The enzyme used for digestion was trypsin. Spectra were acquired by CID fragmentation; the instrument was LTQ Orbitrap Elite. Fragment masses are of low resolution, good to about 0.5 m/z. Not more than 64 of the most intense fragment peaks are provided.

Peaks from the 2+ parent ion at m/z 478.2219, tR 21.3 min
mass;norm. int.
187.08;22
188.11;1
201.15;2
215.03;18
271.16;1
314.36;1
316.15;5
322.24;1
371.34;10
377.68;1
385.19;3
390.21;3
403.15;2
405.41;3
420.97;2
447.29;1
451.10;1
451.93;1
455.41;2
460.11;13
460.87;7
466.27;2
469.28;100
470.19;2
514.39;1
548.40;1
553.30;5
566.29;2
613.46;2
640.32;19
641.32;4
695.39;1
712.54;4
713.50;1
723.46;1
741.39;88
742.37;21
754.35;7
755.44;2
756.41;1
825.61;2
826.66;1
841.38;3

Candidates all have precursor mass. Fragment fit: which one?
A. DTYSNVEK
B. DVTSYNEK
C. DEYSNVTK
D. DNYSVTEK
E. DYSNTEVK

B, peptide DVTSYNEK.

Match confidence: 0.99
Assignments: 187.08 [a2] | 215.03 [b2] | 316.15 [b3] | 371.34 [y6^2] | 385.19 [b4-H2O] | 390.21 [y3] | 469.28 [p-H2O^2] | 553.30 [y4] | 566.29 [b5] | 640.32 [y5] | 641.32 [y5 13C] | 741.39 [y6] | 742.37 [y6 13C]